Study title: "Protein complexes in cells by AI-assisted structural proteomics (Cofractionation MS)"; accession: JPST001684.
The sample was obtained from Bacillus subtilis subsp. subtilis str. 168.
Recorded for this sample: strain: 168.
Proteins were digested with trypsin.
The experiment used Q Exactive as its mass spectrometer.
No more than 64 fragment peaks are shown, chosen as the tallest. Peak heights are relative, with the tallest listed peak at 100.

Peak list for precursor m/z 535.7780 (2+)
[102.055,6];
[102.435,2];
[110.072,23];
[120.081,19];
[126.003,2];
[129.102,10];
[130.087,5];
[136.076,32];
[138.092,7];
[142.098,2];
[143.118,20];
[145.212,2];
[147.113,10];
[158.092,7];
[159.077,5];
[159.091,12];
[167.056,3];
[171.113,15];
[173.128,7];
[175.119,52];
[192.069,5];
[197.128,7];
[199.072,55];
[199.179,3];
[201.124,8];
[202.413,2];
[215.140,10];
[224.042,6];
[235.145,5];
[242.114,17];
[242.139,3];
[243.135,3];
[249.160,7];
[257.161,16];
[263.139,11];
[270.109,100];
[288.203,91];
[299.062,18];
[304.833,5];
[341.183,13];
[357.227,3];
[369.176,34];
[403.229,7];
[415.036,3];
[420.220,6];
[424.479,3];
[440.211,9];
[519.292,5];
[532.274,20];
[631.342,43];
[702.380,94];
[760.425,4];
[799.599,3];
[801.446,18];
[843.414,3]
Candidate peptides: {"TN[Ammonia-loss]AVAVEDLR": "more likely than not"}
Peak identities:
y1: 175.119
y2: 288.203
y3: 403.229
y4: 532.274
y5: 631.342
y6: 702.380
y7: 801.446
b2: 199.072
b3: 270.109
b4: 369.176
b5: 440.211
y1-NH3: 158.092
a3: 242.114
a4: 341.183
AV-CO internal: 143.118
AV internal: 171.113
immonium E: 102.055